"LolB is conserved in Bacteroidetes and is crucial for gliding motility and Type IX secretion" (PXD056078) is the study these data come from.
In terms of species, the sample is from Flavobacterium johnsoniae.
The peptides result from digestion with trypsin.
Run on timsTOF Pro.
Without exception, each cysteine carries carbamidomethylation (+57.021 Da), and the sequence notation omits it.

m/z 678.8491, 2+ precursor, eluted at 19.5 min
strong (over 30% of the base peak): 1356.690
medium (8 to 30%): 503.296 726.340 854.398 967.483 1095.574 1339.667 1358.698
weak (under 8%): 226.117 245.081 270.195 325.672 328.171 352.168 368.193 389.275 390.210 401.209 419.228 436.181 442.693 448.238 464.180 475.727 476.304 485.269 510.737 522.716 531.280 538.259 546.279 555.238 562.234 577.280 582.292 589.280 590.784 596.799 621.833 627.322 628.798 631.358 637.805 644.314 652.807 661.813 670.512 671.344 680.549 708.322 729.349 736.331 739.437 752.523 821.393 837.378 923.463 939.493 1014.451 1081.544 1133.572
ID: NFKIQGSYNTGK, 99%
PTMs: none | Monoisotopic mass: 1355.6834 Da | Precursor mass error: +0.2 ppm | Explained intensity: 63% | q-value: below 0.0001 | Residues whose order the peaks leave open: G6-S7, N9-T10, G11-K12
Fragment annotation: prec at 1356.690 | y7 at 726.340 | y9 at 967.483 | y10 at 1095.574 | y8 at 854.398 | b4 at 503.296 | b5 at 631.358 | y8-NH3 at 837.378 | y11++ at 621.833 | y4 at 419.228 | y9-NH3++ at 475.727 | b3 at 390.210 | b11-H2O++ at 596.799 | int(QGSY) at 436.181 | b6-NH3 at 671.344 | y5 at 582.292 | b10++ at 577.280 | y7-H2O at 708.322 | y4-H2O at 401.209